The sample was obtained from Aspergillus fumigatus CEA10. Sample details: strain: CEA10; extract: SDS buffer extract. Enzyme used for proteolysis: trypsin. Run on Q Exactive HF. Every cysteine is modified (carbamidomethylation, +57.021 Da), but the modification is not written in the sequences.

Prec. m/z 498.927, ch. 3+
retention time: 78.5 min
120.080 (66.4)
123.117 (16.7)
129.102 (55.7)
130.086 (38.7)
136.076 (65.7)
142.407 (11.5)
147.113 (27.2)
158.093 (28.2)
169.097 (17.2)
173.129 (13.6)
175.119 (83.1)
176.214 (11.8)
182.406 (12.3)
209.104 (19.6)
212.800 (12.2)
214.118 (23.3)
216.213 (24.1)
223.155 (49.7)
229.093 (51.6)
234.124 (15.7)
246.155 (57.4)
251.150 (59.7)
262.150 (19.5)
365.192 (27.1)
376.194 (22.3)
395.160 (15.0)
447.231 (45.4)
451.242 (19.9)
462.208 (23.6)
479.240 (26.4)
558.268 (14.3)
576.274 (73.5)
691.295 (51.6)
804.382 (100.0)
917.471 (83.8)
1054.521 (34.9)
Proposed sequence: VNNLHIIDEANSR
Certainty: 99%
Elemental formula: C62H103N21O22; Calculated mass: 1493.7587 Da; Explained intensity: 60%; Bonds covered: 10 of 12; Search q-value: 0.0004; Neutral mass: 1493.759 Da
Peak identities:
120.080 (66.4) <?>
123.117 (16.7) <?>
129.102 (55.7) <?>
130.086 (38.7) <?>
136.076 (65.7) <?>
142.407 (11.5) <?>
147.113 (27.2) <?>
158.093 (28.2) <y1-NH3>
169.097 (17.2) <?>
173.129 (13.6) <?>
175.119 (83.1) <y1>
176.214 (11.8) <?>
182.406 (12.3) <?>
209.104 (19.6) <?>
212.800 (12.2) <?>
214.118 (23.3) <b2>
216.213 (24.1) <?>
223.155 (49.7) <int LH-CO>
229.093 (51.6) <int NN>
234.124 (15.7) <?>
246.155 (57.4) <?>
251.150 (59.7) <int LH>
262.150 (19.5) <y2>
365.192 (27.1) <int NLH>
376.194 (22.3) <y3>
395.160 (15.0) <?>
447.231 (45.4) <y4>
451.242 (19.9) <b8-H2O++>
462.208 (23.6) <?>
479.240 (26.4) <?>
558.268 (14.3) <y5-H2O>
576.274 (73.5) <y5>
691.295 (51.6) <y6>
804.382 (100.0) <y7>
917.471 (83.8) <y8>
1054.521 (34.9) <y9>